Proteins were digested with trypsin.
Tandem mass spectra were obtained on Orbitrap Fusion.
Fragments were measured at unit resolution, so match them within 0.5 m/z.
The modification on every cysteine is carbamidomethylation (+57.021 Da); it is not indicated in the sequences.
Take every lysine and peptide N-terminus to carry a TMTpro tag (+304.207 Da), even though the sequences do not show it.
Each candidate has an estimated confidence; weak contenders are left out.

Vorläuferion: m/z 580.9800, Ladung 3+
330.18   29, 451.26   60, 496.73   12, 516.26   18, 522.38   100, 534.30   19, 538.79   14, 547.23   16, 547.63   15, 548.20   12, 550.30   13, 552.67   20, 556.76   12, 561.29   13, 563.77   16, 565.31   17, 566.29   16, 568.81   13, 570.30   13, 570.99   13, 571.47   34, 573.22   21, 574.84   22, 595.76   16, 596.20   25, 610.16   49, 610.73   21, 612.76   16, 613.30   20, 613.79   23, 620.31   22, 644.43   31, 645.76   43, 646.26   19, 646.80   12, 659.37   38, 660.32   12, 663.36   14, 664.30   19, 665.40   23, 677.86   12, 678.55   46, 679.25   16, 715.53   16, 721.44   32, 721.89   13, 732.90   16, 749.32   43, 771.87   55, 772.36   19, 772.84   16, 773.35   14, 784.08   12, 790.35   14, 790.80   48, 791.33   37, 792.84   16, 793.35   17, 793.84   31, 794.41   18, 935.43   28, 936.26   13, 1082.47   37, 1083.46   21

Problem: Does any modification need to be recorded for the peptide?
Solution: No, nothing to report.

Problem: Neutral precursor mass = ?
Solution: Taking the proton mass 1.00728 off the m/z and then multiplying by 3 gives 1739.918 Da.

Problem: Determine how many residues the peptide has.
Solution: 9 residues long.

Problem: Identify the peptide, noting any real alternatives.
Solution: DAEEWFHAK (99%)

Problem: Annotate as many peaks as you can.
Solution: y1+ (451.26), y2+ (522.38), y3+ (659.37), y3++ (330.18), y5++ (496.73), y6++ (561.29), b3+ (620.31), b4+ (749.32), b5+ (935.43), b6+ (1082.47), b7++ (610.16), b8++ (645.76), y3+ iso1 (660.32), b5+ iso1 (936.26), b6+ iso1 (1083.46)